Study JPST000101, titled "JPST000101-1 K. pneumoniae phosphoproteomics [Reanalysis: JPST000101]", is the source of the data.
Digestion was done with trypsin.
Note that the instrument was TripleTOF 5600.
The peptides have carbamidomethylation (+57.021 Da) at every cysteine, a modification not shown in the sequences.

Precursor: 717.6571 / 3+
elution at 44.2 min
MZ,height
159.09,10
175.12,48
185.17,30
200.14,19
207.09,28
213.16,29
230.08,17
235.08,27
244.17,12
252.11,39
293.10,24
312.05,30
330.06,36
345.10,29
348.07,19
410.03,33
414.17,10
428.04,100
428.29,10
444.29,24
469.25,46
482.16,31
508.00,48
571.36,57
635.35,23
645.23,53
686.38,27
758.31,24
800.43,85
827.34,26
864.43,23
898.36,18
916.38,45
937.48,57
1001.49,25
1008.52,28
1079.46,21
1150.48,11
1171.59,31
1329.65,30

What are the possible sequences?
HNDDYLSAYAHNDTM(+15.99)LVR (99%)

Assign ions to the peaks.
175.12 -> y(1) | 235.08 -> b(2)-NH3 | 252.11 -> b(2) | 345.10 -> internal-NDD | 414.17 -> b(7)-H2O 2+ | 482.16 -> b(4) | 571.36 -> y(5)-CH4SO | 635.35 -> y(5) | 645.23 -> b(5) | 758.31 -> b(6) | 800.43 -> y(7)-CH4SO | 827.34 -> b(7)-H2O | 864.43 -> y(7) | 916.38 -> b(8) | 937.48 -> y(8)-CH4SO | 1001.49 -> y(8) | 1008.52 -> y(9)-CH4SO | 1079.46 -> b(9) | 1150.48 -> b(10) | 1171.59 -> y(10)-CH4SO | 1329.65 -> y(12)-CH4SO